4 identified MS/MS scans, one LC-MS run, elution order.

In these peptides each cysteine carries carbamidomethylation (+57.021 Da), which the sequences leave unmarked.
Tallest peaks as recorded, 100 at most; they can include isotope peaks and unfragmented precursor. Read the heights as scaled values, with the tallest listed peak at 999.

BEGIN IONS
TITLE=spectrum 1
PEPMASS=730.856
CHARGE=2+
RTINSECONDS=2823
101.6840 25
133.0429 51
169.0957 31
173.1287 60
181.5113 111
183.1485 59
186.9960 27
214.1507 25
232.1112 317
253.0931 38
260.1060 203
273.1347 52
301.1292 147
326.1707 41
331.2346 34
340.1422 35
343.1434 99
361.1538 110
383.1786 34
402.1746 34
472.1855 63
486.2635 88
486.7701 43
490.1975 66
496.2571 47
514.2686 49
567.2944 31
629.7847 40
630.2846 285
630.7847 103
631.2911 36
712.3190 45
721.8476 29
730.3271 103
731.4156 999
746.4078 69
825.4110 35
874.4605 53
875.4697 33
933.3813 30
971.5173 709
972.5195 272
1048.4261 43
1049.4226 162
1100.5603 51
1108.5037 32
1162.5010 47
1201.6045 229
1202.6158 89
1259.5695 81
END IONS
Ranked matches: {"CVTEPGAGSDVAGIK": "strong"}
Explained intensity: 47%
Peptide ends: one end was not made by the enzyme
Residues the ladder does not order: C1-V2, G6-A7, G8-K15
Interpreted peaks: a1 at 133.0429, a2 at 232.1112, b2 at 260.1060, b3-H2O at 343.1434, b3 at 361.1538, b4-H2O at 472.1855, y11^2+ at 486.2635, y11^2+ 13C at 486.7701, b4 at 490.1975, precursor-H2O^2+ at 721.8476, y8 at 746.4078, y10 at 874.4605, y10 13C at 875.4697, y11 at 971.5173, y11 13C at 972.5195, y12 at 1100.5603, y13 at 1201.6045, y13 13C at 1202.6158

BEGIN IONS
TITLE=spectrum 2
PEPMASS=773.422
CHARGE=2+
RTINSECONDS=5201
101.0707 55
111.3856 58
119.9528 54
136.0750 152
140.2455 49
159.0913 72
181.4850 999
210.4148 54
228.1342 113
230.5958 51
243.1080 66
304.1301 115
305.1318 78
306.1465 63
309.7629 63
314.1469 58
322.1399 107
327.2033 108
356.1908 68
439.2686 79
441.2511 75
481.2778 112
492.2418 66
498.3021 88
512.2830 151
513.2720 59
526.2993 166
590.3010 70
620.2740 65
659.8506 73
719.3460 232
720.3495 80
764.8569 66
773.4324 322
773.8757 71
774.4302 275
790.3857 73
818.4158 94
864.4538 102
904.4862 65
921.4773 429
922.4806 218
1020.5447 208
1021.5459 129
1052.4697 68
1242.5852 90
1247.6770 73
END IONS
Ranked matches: {"VAQNLVGPDNVHVAL": "strong"}
Explained intensity: 30%
Peptide ends: one end was not made by the enzyme
Residues the ladder does not order: V1-Q3, N4-L5, P8-V11, H12-L15
Interpreted peaks: imm Q at 101.0707, int(AQN) at 314.1469, int(NLV) at 327.2033, int(QNL) at 356.1908, y4 at 439.2686, a5 at 498.3021, b5 at 526.2993, y8 at 864.4538, y9 at 921.4773, y9 13C at 922.4806, y10 at 1020.5447, y10 13C at 1021.5459, y12 at 1247.6770

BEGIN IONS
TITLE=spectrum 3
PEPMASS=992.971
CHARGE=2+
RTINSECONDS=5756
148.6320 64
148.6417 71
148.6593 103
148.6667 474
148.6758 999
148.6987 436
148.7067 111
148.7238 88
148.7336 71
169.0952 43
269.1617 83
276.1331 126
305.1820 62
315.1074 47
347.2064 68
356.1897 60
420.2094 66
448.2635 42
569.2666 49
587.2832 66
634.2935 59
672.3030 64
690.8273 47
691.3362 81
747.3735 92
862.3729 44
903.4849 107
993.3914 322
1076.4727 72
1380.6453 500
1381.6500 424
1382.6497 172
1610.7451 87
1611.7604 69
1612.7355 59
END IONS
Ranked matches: {"AFGVTEPGCYGVIDVDTGK": "strong"}
Explained intensity: 35%
Peptide ends: one end was not made by the enzyme
Residues the ladder does not order: A1-G3, T5-E6, P7-Y10, G11-V12, D14-V15, T17-K19
Interpreted peaks: b3 at 276.1331, y3 at 305.1820, y4 at 420.2094, b6-H2O at 587.2832, y6 at 634.2935, y13^2+ at 690.8273, y7 at 747.3735, y9 at 903.4849, y13 at 1380.6453, y13 13C at 1381.6500, y13 13C2 at 1382.6497, y15 at 1610.7451, y15 13C at 1611.7604

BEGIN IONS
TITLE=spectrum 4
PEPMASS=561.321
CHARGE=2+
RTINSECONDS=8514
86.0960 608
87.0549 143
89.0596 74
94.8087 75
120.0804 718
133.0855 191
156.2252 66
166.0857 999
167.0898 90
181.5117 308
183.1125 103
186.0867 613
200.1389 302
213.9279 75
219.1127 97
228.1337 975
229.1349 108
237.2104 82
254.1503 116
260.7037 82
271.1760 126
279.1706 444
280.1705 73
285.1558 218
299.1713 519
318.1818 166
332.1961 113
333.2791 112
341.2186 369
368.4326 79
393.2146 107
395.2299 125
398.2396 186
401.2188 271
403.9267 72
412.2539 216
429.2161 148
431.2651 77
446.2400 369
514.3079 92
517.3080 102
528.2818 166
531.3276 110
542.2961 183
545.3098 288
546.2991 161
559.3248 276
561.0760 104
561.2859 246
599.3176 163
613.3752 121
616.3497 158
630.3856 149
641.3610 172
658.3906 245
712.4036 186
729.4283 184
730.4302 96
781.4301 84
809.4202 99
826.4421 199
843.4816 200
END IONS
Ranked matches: {"LNLAFVANLF": "very strong"}
Explained intensity: 72%
Peptide ends: one end was not made by the enzyme
Residues the ladder does not order: L1-N2
Interpreted peaks: imm L/I at 86.0960, imm N at 87.0549, imm F at 120.0804, y1 at 166.0857, y1 13C at 167.0898, int(AN) at 186.0867, a2 at 200.1389, int(AF) at 219.1127, b2 at 228.1337, b2 13C at 229.1349, y2 at 279.1706, int(VAN) at 285.1558, int(NLA) at 299.1713, int(AFV) at 318.1818, int(LAF) at 332.1961, b3 at 341.2186, y3 at 393.2146, b4-NH3 at 395.2299, int(VANL) at 398.2396, b4 at 412.2539, int(LAFV) at 431.2651, y4-H2O at 446.2400, a5 at 531.3276, b5-NH3 at 542.2961, y5-NH3 at 546.2991, b5 at 559.3248, b6-NH3 at 641.3610, b6 at 658.3906, b7-NH3 at 712.4036, b7 at 729.4283, b7 13C at 730.4302, y7 at 781.4301, b8-NH3 at 826.4421, b8 at 843.4816

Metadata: The sample analysed here came from Homo sapiens. The study asks which post-translational modifications leucyl-tRNA synthetase (LARS) acquires when cells are stimulated with amino acids, linked to its lysosomal, mTORC1-activating role. FLAG-tagged LARS expressed in HEK293T cells was affinity-purified after 24 h amino acid starvation or after 1 h amino acid restimulation, and the LARS gel band was analysed for phosphorylation. Conditions of this sample: strain: HEK293T; material: cells; genotype: overexpression of FLAG-tagged LARS; extract: anti-FLAG affinity purification, in-gel digest of LARS band. Proteins were cut into peptides with trypsin. The instrument in this experiment was Orbitrap Eclipse.